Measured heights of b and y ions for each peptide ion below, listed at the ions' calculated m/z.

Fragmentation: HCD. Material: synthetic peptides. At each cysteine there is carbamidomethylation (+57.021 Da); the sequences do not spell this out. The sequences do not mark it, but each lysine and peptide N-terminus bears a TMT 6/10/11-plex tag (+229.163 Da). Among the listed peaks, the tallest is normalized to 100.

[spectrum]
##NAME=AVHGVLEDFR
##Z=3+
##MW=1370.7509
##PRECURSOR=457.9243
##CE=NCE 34
| m/z | Int. % | label |
| :-: | :-: | :-: |
| 175.119 | 10 | y1 |
| 269.171 | 75 | b3++ |
| 297.682 | 100 | b4++ |
| 301.207 | 17 | b1 |
| 322.187 | 93 | y2 |
| 347.216 | 22 | b5++ |
| 400.276 | 65 | b2 |
| 403.758 | 6 | b6++ |
| 437.214 | 9 | y3 |
| 468.279 | 3 | b7++ |
| 486.749 | 2 | y8++ |
| 525.793 | 9 | b8++ |
| 537.335 | 8 | b3 |
| 566.257 | 16 | y4 |
| 594.356 | 17 | b4 |
| 679.341 | 39 | y5 |
| 693.424 | 5 | b5 |
| 778.409 | 9 | y6 |
| 835.431 | 24 | y7 |

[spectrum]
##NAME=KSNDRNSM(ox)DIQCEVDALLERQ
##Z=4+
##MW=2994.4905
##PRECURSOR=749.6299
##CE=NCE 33
| m/z | Int. % | label |
| :-: | :-: | :-: |
| 147.076 | 39 | y1 |
| 294.218 | 7 | b1++ |
| 303.178 | 14 | y2 |
| 329.698 | 3 | y5++ |
| 391.896 | 3 | b6+++ |
| 420.907 | 2 | b7+++ |
| 432.220 | 25 | y3 |
| 452.269 | 12 | b4++ |
| 508.261 | 81 | b9+++ |
| 530.319 | 3 | b5++ |
| 545.304 | 56 | y4 |
| 545.956 | 25 | b10+++ |
| 587.428 | 3 | b1 |
| 588.642 | 69 | b11+++ |
| 641.985 | 34 | b12+++ |
| 658.388 | 81 | y5 |
| 685.000 | 85 | b13+++ |
| 718.022 | 20 | b14+++ |
| 729.425 | 76 | y6 |
| 756.365 | 64 | b15+++ |
| 761.888 | 42 | b9++ |
| 780.044 | 17 | b16+++ |
| 788.503 | 3 | b3 |
| 817.738 | 3 | b17+++ |
| 818.430 | 22 | b10++ |
| 844.452 | 100 | y7 |
| 882.459 | 34 | b11++ |
| 903.530 | 3 | b4 |
| 943.521 | 46 | y8 |
| 1026.996 | 25 | b13++ |
| 1072.563 | 20 | y9 |
| 1076.530 | 3 | b14++ |
| 1134.043 | 3 | b15++ |
| 1169.562 | 7 | b16++ |
| 1232.594 | 19 | y10 |

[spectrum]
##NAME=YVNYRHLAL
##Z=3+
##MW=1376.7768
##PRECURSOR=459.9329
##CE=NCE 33
| m/z | Int. % | label |
| :-: | :-: | :-: |
| 132.102 | 11 | y1 |
| 203.139 | 7 | y2 |
| 393.234 | 5 | b1 |
| 463.258 | 38 | b5++ |
| 492.302 | 3 | b2 |
| 531.788 | 100 | b6++ |
| 588.330 | 23 | b7++ |
| 606.345 | 3 | b3 |
| 609.383 | 1 | y5 |
| 623.848 | 12 | b8++ |
| 769.408 | 1 | b4 |
| 925.509 | 3 | b5 |

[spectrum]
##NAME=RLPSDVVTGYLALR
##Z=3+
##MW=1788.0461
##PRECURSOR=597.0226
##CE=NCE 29
| m/z | Int. % | label |
| :-: | :-: | :-: |
| 175.119 | 14 | y1 |
| 288.203 | 1 | y2 |
| 342.224 | 1 | b4++ |
| 359.240 | 3 | y3 |
| 399.737 | 100 | b5++ |
| 446.766 | 1 | y8++ |
| 449.271 | 15 | b6++ |
| 472.324 | 5 | y4 |
| 498.806 | 26 | b7++ |
| 549.329 | 10 | b8++ |
| 577.840 | 7 | b9++ |
| 635.388 | 5 | y5 |
| 659.372 | 15 | b10++ |
| 692.409 | 17 | y6 |
| 702.398 | 1 | y13++ |
| 715.914 | 14 | b11++ |
| 751.432 | 23 | b12++ |
| 793.457 | 25 | y7 |
| 798.467 | 3 | b5 |
| 807.974 | 6 | b13++ |
| 892.525 | 11 | y8 |
| 897.536 | 4 | b6 |
| 991.594 | 32 | y9 |
| 996.604 | 2 | b7 |
| 1290.705 | 1 | y12 |

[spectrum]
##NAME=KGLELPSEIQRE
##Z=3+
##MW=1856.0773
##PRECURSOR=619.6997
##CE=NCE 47
| m/z | Int. % | label |
| :-: | :-: | :-: |
| 148.060 | 6 | y1 |
| 294.218 | 10 | b1++ |
| 304.162 | 9 | y2 |
| 322.728 | 27 | b2++ |
| 379.270 | 31 | b3++ |
| 432.220 | 4 | y3 |
| 443.792 | 100 | b4++ |
| 500.334 | 35 | b5++ |
| 545.304 | 19 | y4 |
| 548.860 | 8 | b6++ |
| 587.428 | 7 | b1 |
| 592.376 | 11 | b7++ |
| 644.450 | 8 | b2 |
| 656.897 | 5 | b8++ |
| 674.347 | 4 | y5 |
| 757.534 | 7 | b3 |
| 761.379 | 14 | y6 |
| 858.432 | 23 | y7 |
| 886.576 | 17 | b4 |
| 971.516 | 8 | y8 |
| 999.660 | 4 | b5 |
| 1100.558 | 3 | y9 |
| 1270.664 | 3 | y11 |

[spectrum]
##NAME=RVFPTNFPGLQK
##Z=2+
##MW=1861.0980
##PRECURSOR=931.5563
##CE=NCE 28
| m/z | Int. % | label |
| :-: | :-: | :-: |
| 376.276 | 100 | y1 |
| 386.271 | 36 | b1 |
| 485.340 | 9 | b2 |
| 504.334 | 28 | y2 |
| 546.314 | 5 | b7++ |
| 617.418 | 7 | y3 |
| 623.351 | 4 | b9++ |
| 632.408 | 24 | b3 |
| 674.440 | 9 | y4 |
| 679.893 | 5 | b10++ |
| 743.922 | 7 | b11++ |
| 771.493 | 82 | y5 |
| 918.561 | 14 | y6 |
| 944.552 | 14 | b6 |
| 1032.604 | 10 | y7 |
| 1091.620 | 16 | b7 |
| 1230.704 | 39 | y9 |
| 1245.694 | 6 | b9 |
| 1358.778 | 9 | b10 |
| 1377.773 | 15 | y10 |
| 1476.841 | 8 | y11 |
| 1486.837 | 17 | b11 |

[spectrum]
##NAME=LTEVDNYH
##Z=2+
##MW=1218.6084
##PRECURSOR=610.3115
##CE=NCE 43
| m/z | Int. % | label |
| :-: | :-: | :-: |
| 156.077 | 100 | y1 |
| 319.140 | 7 | y2 |
| 343.254 | 22 | b1 |
| 444.302 | 20 | b2 |
| 573.345 | 60 | b3 |
| 672.413 | 16 | b4 |
| 787.440 | 79 | b5 |
| 901.483 | 20 | b6 |

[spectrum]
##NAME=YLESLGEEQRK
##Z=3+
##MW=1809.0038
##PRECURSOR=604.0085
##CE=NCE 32
| m/z | Int. % | label |
| :-: | :-: | :-: |
| 330.721 | 100 | y3++ |
| 376.276 | 33 | y1 |
| 393.234 | 18 | b1 |
| 395.243 | 48 | y4++ |
| 459.764 | 3 | y5++ |
| 488.275 | 10 | y6++ |
| 506.318 | 11 | b2 |
| 588.333 | 35 | y8++ |
| 635.360 | 27 | b3 |
| 652.854 | 14 | y9++ |
| 709.396 | 40 | y10++ |
| 717.875 | 9 | b10++ |
| 722.392 | 30 | b4 |
| 835.476 | 17 | b5 |
| 892.498 | 17 | b6 |
| 975.542 | 5 | y6 |
| 1021.540 | 25 | b7 |
| 1150.583 | 29 | b8 |
| 1175.658 | 3 | y8 |

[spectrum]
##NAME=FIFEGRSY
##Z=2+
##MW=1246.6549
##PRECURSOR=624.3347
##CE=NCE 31
| m/z | Int. % | label |
| :-: | :-: | :-: |
| 182.081 | 18 | y1 |
| 269.113 | 35 | y2 |
| 377.239 | 41 | b1 |
| 482.236 | 79 | y4 |
| 490.282 | 48 | b6++ |
| 533.798 | 19 | b7++ |
| 611.278 | 8 | y5 |
| 637.391 | 39 | b3 |
| 758.347 | 41 | y6 |
| 766.434 | 100 | b4 |
| 823.455 | 21 | b5 |
| 871.431 | 55 | y7 |

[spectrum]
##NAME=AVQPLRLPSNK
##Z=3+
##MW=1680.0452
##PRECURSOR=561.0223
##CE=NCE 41
| m/z | Int. % | label |
| :-: | :-: | :-: |
| 301.207 | 46 | b1 |
| 337.705 | 9 | y4++ |
| 376.276 | 19 | y1 |
| 400.276 | 51 | b2 |
| 447.790 | 26 | b6++ |
| 472.298 | 2 | y6++ |
| 490.319 | 19 | y2 |
| 504.332 | 2 | b7++ |
| 528.334 | 100 | b3 |
| 577.351 | 33 | y3 |
| 596.374 | 1 | b9++ |
| 625.387 | 3 | b4 |
| 641.396 | 4 | y9++ |
| 653.396 | 3 | b10++ |
| 674.403 | 67 | y4 |
| 690.930 | 7 | y10++ |
| 738.471 | 10 | b5 |
| 787.488 | 14 | y5 |
| 894.572 | 1 | b6 |
| 1153.725 | 4 | y8 |

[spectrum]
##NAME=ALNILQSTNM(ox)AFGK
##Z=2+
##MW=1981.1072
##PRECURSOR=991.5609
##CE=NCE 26
| m/z | Int. % | label |
| :-: | :-: | :-: |
| 301.207 | 44 | b1 |
| 376.276 | 29 | y1 |
| 414.291 | 54 | b2 |
| 433.297 | 70 | y2 |
| 528.334 | 63 | b3 |
| 580.366 | 41 | y3 |
| 641.418 | 100 | b4 |
| 651.403 | 30 | y4 |
| 671.355 | 2 | y10++ |
| 727.897 | 1 | y11++ |
| 754.502 | 91 | b5 |
| 784.919 | 1 | y12++ |
| 798.438 | 10 | y5 |
| 841.461 | 5 | y13++ |
| 882.561 | 74 | b6 |
| 912.481 | 19 | y6 |
| 969.593 | 31 | b7 |
| 1013.529 | 18 | y7 |
| 1070.641 | 12 | b8 |
| 1100.561 | 45 | y8 |
| 1184.684 | 11 | b9 |
| 1228.619 | 33 | y9 |
| 1331.719 | 6 | b10 |
| 1341.703 | 32 | y10 |
| 1402.756 | 9 | b11 |
| 1454.787 | 8 | y11 |
| 1549.825 | 11 | b12 |
| 1568.830 | 11 | y12 |
| 1606.846 | 4 | b13 |
| 1681.914 | 6 | y13 |

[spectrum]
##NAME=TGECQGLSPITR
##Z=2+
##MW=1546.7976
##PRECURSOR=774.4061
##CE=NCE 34
| m/z | Int. % | label |
| :-: | :-: | :-: |
| 175.119 | 100 | y1 |
| 276.167 | 13 | y2 |
| 331.218 | 42 | b1 |
| 388.239 | 13 | b2 |
| 486.303 | 42 | y4 |
| 517.282 | 47 | b3 |
| 573.336 | 27 | y5 |
| 677.313 | 22 | b4 |
| 805.371 | 27 | b5 |
| 862.393 | 43 | b6 |
| 871.500 | 16 | y8 |
| 975.477 | 49 | b7 |
| 1031.530 | 30 | y9 |
| 1062.509 | 64 | b8 |
| 1160.573 | 8 | y10 |
| 1217.594 | 36 | y11 |
| 1272.646 | 15 | b10 |
| 1373.693 | 22 | b11 |

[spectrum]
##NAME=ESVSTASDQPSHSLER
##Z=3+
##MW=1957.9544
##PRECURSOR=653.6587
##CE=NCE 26
| m/z | Int. % | label |
| :-: | :-: | :-: |
| 175.119 | 15 | y1 |
| 321.172 | 7 | y5++ |
| 413.214 | 59 | y7++ |
| 477.244 | 15 | y8++ |
| 504.278 | 15 | y4 |
| 534.757 | 7 | y9++ |
| 545.313 | 11 | b3 |
| 578.273 | 15 | y10++ |
| 613.792 | 4 | y11++ |
| 632.345 | 15 | b4 |
| 641.337 | 11 | y5 |
| 728.369 | 22 | y6 |
| 733.393 | 22 | b5 |
| 771.865 | 7 | b13++ |
| 804.430 | 30 | b6 |
| 825.421 | 100 | y7 |
| 891.462 | 11 | b7 |
| 892.929 | 19 | b15++ |
| 953.480 | 7 | y8 |
| 1006.489 | 52 | b8 |
| 1068.507 | 7 | y9 |
| 1134.548 | 26 | b9 |
| 1155.539 | 7 | y10 |